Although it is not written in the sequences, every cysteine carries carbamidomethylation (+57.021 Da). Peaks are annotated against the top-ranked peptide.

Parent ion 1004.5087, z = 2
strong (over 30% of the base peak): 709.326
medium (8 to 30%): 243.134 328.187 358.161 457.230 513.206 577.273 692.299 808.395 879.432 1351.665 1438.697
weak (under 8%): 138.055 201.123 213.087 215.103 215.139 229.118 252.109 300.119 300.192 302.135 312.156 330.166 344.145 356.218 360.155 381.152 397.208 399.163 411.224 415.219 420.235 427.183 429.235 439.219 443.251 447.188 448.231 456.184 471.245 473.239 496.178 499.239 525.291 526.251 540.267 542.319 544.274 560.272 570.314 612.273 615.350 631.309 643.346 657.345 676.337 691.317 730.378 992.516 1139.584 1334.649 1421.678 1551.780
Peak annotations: internal-IS (201.123), internal-PD (213.087), b2 (215.103), internal-LE-28 (215.139), internal-DL (229.118), internal-LE (243.134), internal-GGH (252.109), internal-SPD (300.119), a3 (300.192), internal-EIS-18 (312.156), b3 (328.187), internal-EIS (330.166), internal-LEI (356.218), internal-DLE (358.161), internal-PDF (360.155), y3-18 (381.152), y3 (399.163), a4 (429.235), b4-18 (439.219), internal-LEIS (443.251), internal-SPDF (447.188), internal-PVGGH (448.231), y4 (456.184), b4 (457.230), internal-DLEI (471.245), internal-PDFL (473.239), y5-17 (496.178), y5 (513.206), a5 (542.319), internal-PDFLA (544.274), b5 (570.314), internal-PVGGHE (577.273), y6 (612.273), internal-PDFLAV (643.346), b6 (657.345), y13^2 (676.337), y7-18 (691.317), y7-17 (692.299), y7 (709.326), y8 (808.395), y9 (879.432), y10 (992.516), y11 (1139.584), y13-17 (1334.649), y13 (1351.665), y14-17 (1421.678), y14 (1438.697), y15 (1551.780)
Leading candidate: VDLEISPDFLAVPVGGHEN [high]
Elemental formula: C90H138N22O30
Share of listed intensity explained: 90%
Bond coverage: 14 of 18
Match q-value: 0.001
From protein: Pregnancy zone protein (Pzp, Q61838)
Protein's organism: Mus musculus
Neutral mass: 2007.003 Da

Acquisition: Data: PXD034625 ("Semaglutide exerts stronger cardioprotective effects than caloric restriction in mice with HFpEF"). Taxonomy: Mus musculus. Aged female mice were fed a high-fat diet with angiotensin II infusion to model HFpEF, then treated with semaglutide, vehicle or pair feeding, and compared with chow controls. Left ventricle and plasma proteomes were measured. Recorded for this sample: material: blood plasma. Digest: trypsin. Peptides were fragmented with HCD.